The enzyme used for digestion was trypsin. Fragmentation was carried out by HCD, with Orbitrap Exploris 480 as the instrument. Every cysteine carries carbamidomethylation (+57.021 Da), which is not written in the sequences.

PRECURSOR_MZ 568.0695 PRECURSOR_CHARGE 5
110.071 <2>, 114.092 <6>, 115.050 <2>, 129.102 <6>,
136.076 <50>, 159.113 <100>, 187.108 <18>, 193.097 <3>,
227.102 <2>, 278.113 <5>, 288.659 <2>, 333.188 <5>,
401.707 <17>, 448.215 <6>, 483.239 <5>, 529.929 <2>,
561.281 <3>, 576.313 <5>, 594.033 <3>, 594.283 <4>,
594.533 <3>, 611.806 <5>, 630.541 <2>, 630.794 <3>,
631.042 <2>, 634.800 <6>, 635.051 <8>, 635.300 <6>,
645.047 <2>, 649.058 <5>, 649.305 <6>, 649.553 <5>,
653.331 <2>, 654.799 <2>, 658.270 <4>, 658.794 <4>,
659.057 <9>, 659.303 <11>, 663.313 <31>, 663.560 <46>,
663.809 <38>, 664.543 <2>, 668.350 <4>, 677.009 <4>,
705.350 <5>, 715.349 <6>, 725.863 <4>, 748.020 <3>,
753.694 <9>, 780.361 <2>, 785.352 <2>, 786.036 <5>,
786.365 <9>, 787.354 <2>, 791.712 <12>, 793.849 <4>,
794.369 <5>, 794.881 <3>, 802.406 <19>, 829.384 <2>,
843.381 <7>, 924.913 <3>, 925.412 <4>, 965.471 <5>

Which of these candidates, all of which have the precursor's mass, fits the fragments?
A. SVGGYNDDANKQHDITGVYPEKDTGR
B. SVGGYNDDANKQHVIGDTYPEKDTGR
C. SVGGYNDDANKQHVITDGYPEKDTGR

Candidate A. Matched b and y ions stand at 20 for A, 17 for B and 17 for C.

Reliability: 99%
Labelled peaks: 333.188 (y3) | 448.215 (y4) | 576.313 (y5) | 288.659 (y5 2+) | 705.350 (y6) | 802.406 (y7) | 401.707 (y7 2+) | 965.471 (y8) | 483.239 (y8 2+) | 561.281 (y10 2+) | 611.806 (y11 2+) | 668.350 (y12 2+) | 725.863 (y13 2+) | 529.929 (y14 3+) | 653.331 (y17 3+) | 677.009 (y18 3+) | 715.349 (y19 3+) | 753.694 (y20 3+) | 791.712 (y21 3+) | 187.108 (b2) | 159.113 (a2) | 115.050 (int. GG) | 227.102 (int. PE) | 278.113 (int. YN) | 110.071 (imm(H)) | 136.076 (imm(Y))